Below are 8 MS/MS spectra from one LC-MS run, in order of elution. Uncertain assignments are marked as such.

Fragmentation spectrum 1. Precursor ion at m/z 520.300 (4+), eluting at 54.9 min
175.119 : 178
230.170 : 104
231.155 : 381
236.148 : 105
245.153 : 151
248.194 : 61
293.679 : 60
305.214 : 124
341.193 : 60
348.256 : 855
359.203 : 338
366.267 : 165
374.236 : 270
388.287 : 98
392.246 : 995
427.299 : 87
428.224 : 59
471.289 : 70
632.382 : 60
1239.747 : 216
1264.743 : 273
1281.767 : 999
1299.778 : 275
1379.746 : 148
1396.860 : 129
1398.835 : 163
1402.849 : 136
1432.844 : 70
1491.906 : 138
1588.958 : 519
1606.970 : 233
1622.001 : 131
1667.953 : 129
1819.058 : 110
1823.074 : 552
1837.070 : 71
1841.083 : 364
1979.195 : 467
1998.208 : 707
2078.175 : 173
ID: [TMTpro]-SPPIPAK[TMTpro]PRS[Phospho]PSR (prob. 0.95)
Molecular formula: C77[13C]14H155N22[15N]4O26P | Intensity explained: 38% | Bonds covered: 4 of 12 | Neutral mass: 2077.171 Da
Explained peaks:
175.119 : 178 = y1
230.170 : 104 = n/a
231.155 : 381 = n/a
236.148 : 105 = n/a
245.153 : 151 = n/a
248.194 : 61 = n/a
293.679 : 60 = n/a
305.214 : 124 = tag ion
341.193 : 60 = y3-H2O
348.256 : 855 = n/a
359.203 : 338 = y3
366.267 : 165 = n/a
374.236 : 270 = n/a
388.287 : 98 = n/a
392.246 : 995 = b1
427.299 : 87 = n/a
428.224 : 59 = y4-H3PO4
471.289 : 70 = b2-H2O
632.382 : 60 = n/a
1239.747 : 216 = n/a
1264.743 : 273 = n/a
1281.767 : 999 = y9-H3PO4
1299.778 : 275 = n/a
1379.746 : 148 = y9
1396.860 : 129 = n/a
1398.835 : 163 = n/a
1402.849 : 136 = n/a
1432.844 : 70 = n/a
1491.906 : 138 = y11-H3PO4
1588.958 : 519 = y12-H3PO4
1606.970 : 233 = n/a
1622.001 : 131 = b10-H3PO4
1667.953 : 129 = n/a
1819.058 : 110 = n/a
1823.074 : 552 = n/a
1837.070 : 71 = n/a
1841.083 : 364 = n/a
1979.195 : 467 = n/a
1998.208 : 707 = n/a
2078.175 : 173 = prec

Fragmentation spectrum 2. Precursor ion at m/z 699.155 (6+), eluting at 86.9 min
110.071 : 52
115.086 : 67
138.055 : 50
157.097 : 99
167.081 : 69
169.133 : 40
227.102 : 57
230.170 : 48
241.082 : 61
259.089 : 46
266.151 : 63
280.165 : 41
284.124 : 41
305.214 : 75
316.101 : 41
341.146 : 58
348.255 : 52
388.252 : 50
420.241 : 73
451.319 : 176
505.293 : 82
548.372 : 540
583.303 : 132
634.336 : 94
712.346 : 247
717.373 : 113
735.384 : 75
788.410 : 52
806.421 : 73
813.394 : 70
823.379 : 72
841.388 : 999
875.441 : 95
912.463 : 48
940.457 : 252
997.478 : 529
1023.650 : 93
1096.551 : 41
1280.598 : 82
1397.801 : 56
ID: [TMTpro]-AEETASASGDGDPSGEEEEPEATSSDTGAPVS[Phospho]PLPK[TMTpro] (prob. 0.55)
Neutral mass: 4188.886 Da
Explained peaks:
110.071 : 52 = n/a
115.086 : 67 = n/a
138.055 : 50 = n/a
157.097 : 99 = n/a
167.081 : 69 = n/a
169.133 : 40 = n/a
227.102 : 57 = n/a
230.170 : 48 = n/a
241.082 : 61 = n/a
259.089 : 46 = n/a
266.151 : 63 = n/a
280.165 : 41 = n/a
284.124 : 41 = n/a
305.214 : 75 = tag ion
316.101 : 41 = n/a
341.146 : 58 = n/a
348.255 : 52 = a1
388.252 : 50 = n/a
420.241 : 73 = n/a
451.319 : 176 = y1
505.293 : 82 = b2
548.372 : 540 = y2
583.303 : 132 = n/a
634.336 : 94 = b3
712.346 : 247 = n/a
717.373 : 113 = b4-H2O
735.384 : 75 = b4
788.410 : 52 = b5-H2O
806.421 : 73 = b5
813.394 : 70 = n/a
823.379 : 72 = n/a
841.388 : 999 = n/a
875.441 : 95 = b6-H2O
912.463 : 48 = n/a
940.457 : 252 = n/a
997.478 : 529 = n/a
1023.650 : 93 = y7-H3PO4
1096.551 : 41 = n/a
1280.598 : 82 = b11
1397.801 : 56 = n/a

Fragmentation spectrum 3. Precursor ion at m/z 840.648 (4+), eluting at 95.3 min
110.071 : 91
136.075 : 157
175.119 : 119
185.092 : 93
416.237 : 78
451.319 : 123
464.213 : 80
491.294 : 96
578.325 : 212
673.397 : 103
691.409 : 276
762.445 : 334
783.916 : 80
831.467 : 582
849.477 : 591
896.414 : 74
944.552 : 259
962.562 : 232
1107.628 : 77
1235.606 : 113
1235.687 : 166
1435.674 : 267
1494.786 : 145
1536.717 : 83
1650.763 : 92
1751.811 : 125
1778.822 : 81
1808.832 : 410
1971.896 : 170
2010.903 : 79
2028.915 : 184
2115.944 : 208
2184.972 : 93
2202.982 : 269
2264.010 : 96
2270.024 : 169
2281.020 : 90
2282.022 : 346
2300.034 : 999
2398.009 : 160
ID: [TMTpro]-WSLASLPSSGYGTNTPS[Phospho]STVSSSSSSRER (prob. 0.15); [TMTpro]-WSLASLPSSGYGTNTPSSTVSSSSSS[Phospho]RER (prob. 0.15); [TMTpro]-WSLASLPSSGYGTNTPSSTVSSSSS[Phospho]SRER (prob. 0.10); [TMTpro]-WSLASLPSSGYGTNTPSS[Phospho]TVSSSSSSRER (prob. 0.10)
Neutral mass: 3358.563 Da
Explained peaks (best match):
110.071 : 91 = n/a
136.075 : 157 = imm Y
175.119 : 119 = y1
185.092 : 93 = int. PS
416.237 : 78 = n/a
451.319 : 123 = n/a
464.213 : 80 = n/a
491.294 : 96 = b1
578.325 : 212 = b2
673.397 : 103 = b3-H2O
691.409 : 276 = b3
762.445 : 334 = b4
783.916 : 80 = n/a
831.467 : 582 = b5-H2O
849.477 : 591 = b5
896.414 : 74 = n/a
944.552 : 259 = b6-H2O
962.562 : 232 = b6
1107.628 : 77 = n/a
1235.606 : 113 = n/a
1235.687 : 166 = n/a
1435.674 : 267 = y14-H3PO4
1494.786 : 145 = n/a
1536.717 : 83 = y15-H3PO4
1650.763 : 92 = y16-H3PO4
1751.811 : 125 = y17-H3PO4
1778.822 : 81 = n/a
1808.832 : 410 = y18-H3PO4
1971.896 : 170 = y19-H3PO4
2010.903 : 79 = n/a
2028.915 : 184 = y20-H3PO4
2115.944 : 208 = y21-H3PO4
2184.972 : 93 = n/a
2202.982 : 269 = y22-H3PO4
2264.010 : 96 = n/a
2270.024 : 169 = n/a
2281.020 : 90 = n/a
2282.022 : 346 = n/a
2300.034 : 999 = y23-H3PO4
2398.009 : 160 = y23

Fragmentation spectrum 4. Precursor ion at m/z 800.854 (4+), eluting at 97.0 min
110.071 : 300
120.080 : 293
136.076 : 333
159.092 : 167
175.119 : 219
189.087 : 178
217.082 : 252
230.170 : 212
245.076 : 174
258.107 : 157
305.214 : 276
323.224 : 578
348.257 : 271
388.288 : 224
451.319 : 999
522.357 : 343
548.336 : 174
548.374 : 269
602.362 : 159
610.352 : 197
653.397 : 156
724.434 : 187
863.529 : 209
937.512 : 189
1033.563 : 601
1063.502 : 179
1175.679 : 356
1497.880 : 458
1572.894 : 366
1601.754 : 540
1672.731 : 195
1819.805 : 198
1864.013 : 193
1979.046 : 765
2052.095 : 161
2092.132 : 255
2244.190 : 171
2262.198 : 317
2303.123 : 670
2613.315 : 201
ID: [TMTpro]-SEQSSMSIEFGQES[Phospho]PEHSLAMDFSR (prob. 0.30); [TMTpro]-SEQS[Phospho]SMSIEFGQESPEHSLAMDFSR (prob. 0.10); [TMTpro]-S[Phospho]EQSSMSIEFGQESPEHSLAMDFSR (prob. 0.10); [TMTpro]-SEQSS[Phospho]MSIEFGQESPEHSLAMDFSR (prob. 0.05)
Neutral mass: 3199.387 Da
Explained peaks (best match):
110.071 : 300 = imm H
120.080 : 293 = imm F
136.076 : 333 = n/a
159.092 : 167 = n/a
175.119 : 219 = y1
189.087 : 178 = n/a
217.082 : 252 = n/a
230.170 : 212 = n/a
245.076 : 174 = n/a
258.107 : 157 = n/a
305.214 : 276 = tag ion
323.224 : 578 = n/a
348.257 : 271 = n/a
388.288 : 224 = n/a
451.319 : 999 = n/a
522.357 : 343 = n/a
548.336 : 174 = n/a
548.374 : 269 = n/a
602.362 : 159 = n/a
610.352 : 197 = n/a
653.397 : 156 = n/a
724.434 : 187 = n/a
863.529 : 209 = n/a
937.512 : 189 = n/a
1033.563 : 601 = n/a
1063.502 : 179 = y9
1175.679 : 356 = n/a
1497.880 : 458 = n/a
1572.894 : 366 = n/a
1601.754 : 540 = n/a
1672.731 : 195 = y15-H3PO4
1819.805 : 198 = y16-H3PO4
1864.013 : 193 = n/a
1979.046 : 765 = n/a
2052.095 : 161 = n/a
2092.132 : 255 = n/a
2244.190 : 171 = n/a
2262.198 : 317 = n/a
2303.123 : 670 = n/a
2613.315 : 201 = n/a

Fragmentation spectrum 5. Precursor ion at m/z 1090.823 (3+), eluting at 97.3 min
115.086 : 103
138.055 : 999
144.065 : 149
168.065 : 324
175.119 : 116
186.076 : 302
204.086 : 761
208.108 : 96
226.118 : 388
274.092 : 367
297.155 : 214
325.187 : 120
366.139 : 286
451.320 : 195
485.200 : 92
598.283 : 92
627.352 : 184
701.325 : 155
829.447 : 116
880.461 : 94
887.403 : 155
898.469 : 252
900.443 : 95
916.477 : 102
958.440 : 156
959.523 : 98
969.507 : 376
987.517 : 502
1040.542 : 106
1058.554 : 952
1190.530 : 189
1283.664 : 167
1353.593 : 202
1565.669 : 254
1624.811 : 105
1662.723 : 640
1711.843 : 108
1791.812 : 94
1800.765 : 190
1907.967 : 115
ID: [TMTpro]-QGHTTSAAPQASS[Phospho]PPDYTMAWAEYYR (prob. 0.85); [TMTpro]-QGHTTSAAPQAS[Phospho]SPPDYTMAWAEYYR (prob. 0.10)
Molecular formula: C135[13C]7H206N35[15N]2O48PS | Intensity explained: 53% | Bonds covered: 14 of 25 | Neutral mass: 3269.447 Da
Explained peaks (best match):
115.086 : 103 = n/a
138.055 : 999 = n/a
144.065 : 149 = n/a
168.065 : 324 = n/a
175.119 : 116 = y1
186.076 : 302 = n/a
204.086 : 761 = n/a
208.108 : 96 = n/a
226.118 : 388 = int. PQ
274.092 : 367 = n/a
297.155 : 214 = int. APQ
325.187 : 120 = n/a
366.139 : 286 = n/a
451.320 : 195 = n/a
485.200 : 92 = n/a
598.283 : 92 = n/a
627.352 : 184 = b3
701.325 : 155 = y5
829.447 : 116 = b5
880.461 : 94 = n/a
887.403 : 155 = y6
898.469 : 252 = b6-H2O
900.443 : 95 = n/a
916.477 : 102 = b6
958.440 : 156 = y7
959.523 : 98 = a7
969.507 : 376 = b7-H2O
987.517 : 502 = b7
1040.542 : 106 = b8-H2O
1058.554 : 952 = b8
1190.530 : 189 = y9
1283.664 : 167 = b10
1353.593 : 202 = y10
1565.669 : 254 = y12
1624.811 : 105 = n/a
1662.723 : 640 = y13
1711.843 : 108 = n/a
1791.812 : 94 = n/a
1800.765 : 190 = n/a
1907.967 : 115 = n/a

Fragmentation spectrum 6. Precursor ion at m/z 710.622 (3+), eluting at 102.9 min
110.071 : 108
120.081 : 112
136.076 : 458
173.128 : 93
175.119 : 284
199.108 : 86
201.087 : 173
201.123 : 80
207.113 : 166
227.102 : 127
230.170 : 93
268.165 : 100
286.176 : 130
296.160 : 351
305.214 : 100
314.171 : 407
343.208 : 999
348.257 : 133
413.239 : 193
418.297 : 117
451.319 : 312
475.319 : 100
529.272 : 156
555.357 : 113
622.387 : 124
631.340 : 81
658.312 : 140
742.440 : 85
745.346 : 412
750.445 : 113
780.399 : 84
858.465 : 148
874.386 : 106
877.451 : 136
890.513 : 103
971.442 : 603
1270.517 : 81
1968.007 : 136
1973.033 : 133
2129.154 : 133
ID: [Acetyl]-ASLVAYDDS[Phospho]DPESEADPAR (prob. 0.85); [Acetyl]-ASLVAY[Phospho]DDSDPESEADPAR (prob. 0.10)
Molecular formula: C85H129N22O40P | Intensity explained: 64% | Bonds covered: 10 of 18 | Neutral mass: 2128.844 Da
Explained peaks (best match):
110.071 : 108 = n/a
120.081 : 112 = n/a
136.076 : 458 = imm Y
173.128 : 93 = int. SL-CO
175.119 : 284 = y1
199.108 : 86 = int. PE-CO
201.087 : 173 = b2
201.123 : 80 = int. SL
207.113 : 166 = n/a
227.102 : 127 = int. PE
230.170 : 93 = n/a
268.165 : 100 = n/a
286.176 : 130 = a3
296.160 : 351 = b3-H2O
305.214 : 100 = n/a
314.171 : 407 = b3
343.208 : 999 = y3
348.257 : 133 = n/a
413.239 : 193 = b4
418.297 : 117 = n/a
451.319 : 312 = n/a
475.319 : 100 = n/a
529.272 : 156 = y5
555.357 : 113 = n/a
622.387 : 124 = n/a
631.340 : 81 = n/a
658.312 : 140 = y6
742.440 : 85 = n/a
745.346 : 412 = y7
750.445 : 113 = n/a
780.399 : 84 = n/a
858.465 : 148 = n/a
874.386 : 106 = y8
877.451 : 136 = n/a
890.513 : 103 = n/a
971.442 : 603 = y9
1270.517 : 81 = y12-H3PO4
1968.007 : 136 = n/a
1973.033 : 133 = n/a
2129.154 : 133 = n/a

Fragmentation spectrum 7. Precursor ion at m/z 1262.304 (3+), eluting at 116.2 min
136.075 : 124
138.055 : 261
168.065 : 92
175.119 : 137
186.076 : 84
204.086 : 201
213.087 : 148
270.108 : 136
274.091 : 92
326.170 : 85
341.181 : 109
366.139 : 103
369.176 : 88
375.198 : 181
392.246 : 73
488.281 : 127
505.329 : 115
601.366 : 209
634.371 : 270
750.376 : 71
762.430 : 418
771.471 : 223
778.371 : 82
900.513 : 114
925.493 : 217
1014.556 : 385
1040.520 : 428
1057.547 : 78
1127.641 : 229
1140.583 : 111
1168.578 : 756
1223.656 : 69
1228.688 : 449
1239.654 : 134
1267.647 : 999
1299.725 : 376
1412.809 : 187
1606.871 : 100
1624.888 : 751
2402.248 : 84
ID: [TMTpro]-SLEQYDQVPDGVS[Phospho]GTSLPDLATLNEGILLAER (prob. 0.40); [TMTpro]-SLEQYDQVPDGVSGTS[Phospho]LPDLATLNEGILLAER (prob. 0.40); [TMTpro]-SLEQYDQVPDGVSGT[Phospho]SLPDLATLNEGILLAER (prob. 0.15)
Neutral mass: 3783.890 Da
Explained peaks (best match):
136.075 : 124 = imm Y
138.055 : 261 = n/a
168.065 : 92 = n/a
175.119 : 137 = y1
186.076 : 84 = n/a
204.086 : 201 = n/a
213.087 : 148 = int. PD
270.108 : 136 = int. PDG
274.091 : 92 = n/a
326.170 : 85 = int. LPD
341.181 : 109 = n/a
366.139 : 103 = n/a
369.176 : 88 = int. VPDG
375.198 : 181 = y3
392.246 : 73 = b1
488.281 : 127 = y4
505.329 : 115 = b2
601.366 : 209 = y5
634.371 : 270 = b3
750.376 : 71 = n/a
762.430 : 418 = b4
771.471 : 223 = y7
778.371 : 82 = n/a
900.513 : 114 = y8
925.493 : 217 = b5
1014.556 : 385 = y9
1040.520 : 428 = b6
1057.547 : 78 = n/a
1127.641 : 229 = y10
1140.583 : 111 = a7
1168.578 : 756 = b7
1223.656 : 69 = n/a
1228.688 : 449 = y11
1239.654 : 134 = a8
1267.647 : 999 = b8
1299.725 : 376 = y12
1412.809 : 187 = y13
1606.871 : 100 = y15-H2O
1624.888 : 751 = y15
2402.248 : 84 = n/a

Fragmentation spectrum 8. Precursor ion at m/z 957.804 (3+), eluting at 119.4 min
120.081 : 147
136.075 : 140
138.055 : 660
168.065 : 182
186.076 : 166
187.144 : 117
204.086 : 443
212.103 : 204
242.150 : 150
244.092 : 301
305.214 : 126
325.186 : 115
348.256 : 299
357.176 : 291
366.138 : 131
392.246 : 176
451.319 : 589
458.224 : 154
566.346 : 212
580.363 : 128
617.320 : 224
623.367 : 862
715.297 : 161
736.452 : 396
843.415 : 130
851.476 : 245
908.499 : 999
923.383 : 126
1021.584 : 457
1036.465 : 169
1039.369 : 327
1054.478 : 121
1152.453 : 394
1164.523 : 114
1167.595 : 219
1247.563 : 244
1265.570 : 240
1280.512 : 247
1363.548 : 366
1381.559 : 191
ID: [TMTpro]-SSS[Phospho]S[Phospho]PELQTLQDILGDLGDK[TMTpro] (prob. 0.55); [TMTpro]-SS[Phospho]SS[Phospho]PELQTLQDILGDLGDK[TMTpro] (prob. 0.35); [TMTpro]-SS[Phospho]S[Phospho]SPELQTLQDILGDLGDK[TMTpro] (prob. 0.10)
Neutral mass: 2870.390 Da
Explained peaks (best match):
120.081 : 147 = n/a
136.075 : 140 = n/a
138.055 : 660 = n/a
168.065 : 182 = n/a
186.076 : 166 = n/a
187.144 : 117 = n/a
204.086 : 443 = n/a
212.103 : 204 = n/a
242.150 : 150 = int. LQ
244.092 : 301 = int. QD
305.214 : 126 = tag ion
325.186 : 115 = n/a
348.256 : 299 = n/a
357.176 : 291 = int. LQD
366.138 : 131 = n/a
392.246 : 176 = b1
451.319 : 589 = y1
458.224 : 154 = int. TLQD
566.346 : 212 = y2
580.363 : 128 = n/a
617.320 : 224 = n/a
623.367 : 862 = y3
715.297 : 161 = b4-H3PO4
736.452 : 396 = y4
843.415 : 130 = n/a
851.476 : 245 = y5
908.499 : 999 = y6
923.383 : 126 = n/a
1021.584 : 457 = y7
1036.465 : 169 = n/a
1039.369 : 327 = b6
1054.478 : 121 = b7-H3PO4
1152.453 : 394 = b7
1164.523 : 114 = n/a
1167.595 : 219 = n/a
1247.563 : 244 = n/a
1265.570 : 240 = n/a
1280.512 : 247 = b8
1363.548 : 366 = b9-H2O
1381.559 : 191 = b9

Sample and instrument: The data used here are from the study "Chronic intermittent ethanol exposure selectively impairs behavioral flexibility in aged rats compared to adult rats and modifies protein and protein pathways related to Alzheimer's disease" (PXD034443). This one is from Rattus norvegicus. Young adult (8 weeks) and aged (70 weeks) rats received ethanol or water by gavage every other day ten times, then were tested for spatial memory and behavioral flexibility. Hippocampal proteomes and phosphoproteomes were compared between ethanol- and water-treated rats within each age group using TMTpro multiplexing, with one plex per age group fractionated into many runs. The sample: material: hippocampus; time: aged (70 weeks old at start); extract: phosphopeptide enrichment; tmt mix: ethanol gavage and water gavage rats; fraction: 11. Enzyme used for proteolysis: trypsin. Data acquired on Q Exactive HF.